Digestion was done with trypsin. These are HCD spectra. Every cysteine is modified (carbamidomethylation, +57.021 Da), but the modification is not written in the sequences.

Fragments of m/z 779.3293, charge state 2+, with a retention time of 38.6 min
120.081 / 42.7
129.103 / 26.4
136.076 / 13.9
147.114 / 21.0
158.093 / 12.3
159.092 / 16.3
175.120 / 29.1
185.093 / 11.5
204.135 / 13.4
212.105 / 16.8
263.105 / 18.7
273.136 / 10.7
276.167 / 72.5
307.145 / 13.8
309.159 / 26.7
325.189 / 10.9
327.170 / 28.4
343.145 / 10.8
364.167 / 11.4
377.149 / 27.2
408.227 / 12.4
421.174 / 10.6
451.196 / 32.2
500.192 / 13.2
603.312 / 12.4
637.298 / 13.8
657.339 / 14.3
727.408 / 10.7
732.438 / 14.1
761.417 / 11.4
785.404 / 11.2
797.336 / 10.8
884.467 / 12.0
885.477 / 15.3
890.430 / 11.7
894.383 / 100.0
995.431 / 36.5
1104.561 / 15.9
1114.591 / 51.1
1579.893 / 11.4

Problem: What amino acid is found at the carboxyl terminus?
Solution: Lysine, i.e. K.

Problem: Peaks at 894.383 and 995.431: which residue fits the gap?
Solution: A difference of 101.048 is observed; it matches threonine (T), residue mass 101.048.

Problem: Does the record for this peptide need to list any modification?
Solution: No, there is none to report.

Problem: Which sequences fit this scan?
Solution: FDNWTPCSVSCGK
Chance of being right: 0.99

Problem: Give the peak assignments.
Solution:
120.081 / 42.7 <immonium F>
129.103 / 26.4 <y1-H2O>
136.076 / 13.9 <n/a>
147.114 / 21.0 <y1>
158.093 / 12.3 <n/a>
159.092 / 16.3 <immonium W>
175.120 / 29.1 <n/a>
185.093 / 11.5 <n/a>
204.135 / 13.4 <y2>
212.105 / 16.8 <n/a>
263.105 / 18.7 <b2>
273.136 / 10.7 <n/a>
276.167 / 72.5 <n/a>
307.145 / 13.8 <n/a>
309.159 / 26.7 <n/a>
325.189 / 10.9 <n/a>
327.170 / 28.4 <n/a>
343.145 / 10.8 <n/a>
364.167 / 11.4 <y3>
377.149 / 27.2 <b3>
408.227 / 12.4 <n/a>
421.174 / 10.6 <n/a>
451.196 / 32.2 <y4>
500.192 / 13.2 <n/a>
603.312 / 12.4 <n/a>
637.298 / 13.8 <y6>
657.339 / 14.3 <n/a>
727.408 / 10.7 <n/a>
732.438 / 14.1 <n/a>
761.417 / 11.4 <n/a>
785.404 / 11.2 <n/a>
797.336 / 10.8 <y7>
884.467 / 12.0 <n/a>
885.477 / 15.3 <n/a>
890.430 / 11.7 <n/a>
894.383 / 100.0 <y8>
995.431 / 36.5 <y9>
1104.561 / 15.9 <n/a>
1114.591 / 51.1 <n/a>
1579.893 / 11.4 <n/a>

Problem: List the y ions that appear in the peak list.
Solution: y1, y2, y3, y4, y6, y7, y8 and y9.

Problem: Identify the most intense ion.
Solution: m/z 894.383 is y8: the last 8 residues (PCSVSCGK), charge 1+.

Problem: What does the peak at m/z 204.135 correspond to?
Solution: The peak at m/z 204.135 is y2: the last 2 residues (GK), charge 1+.

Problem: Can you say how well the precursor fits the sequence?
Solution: Error in ppm: +3.4 (calculated m/z 779.3267).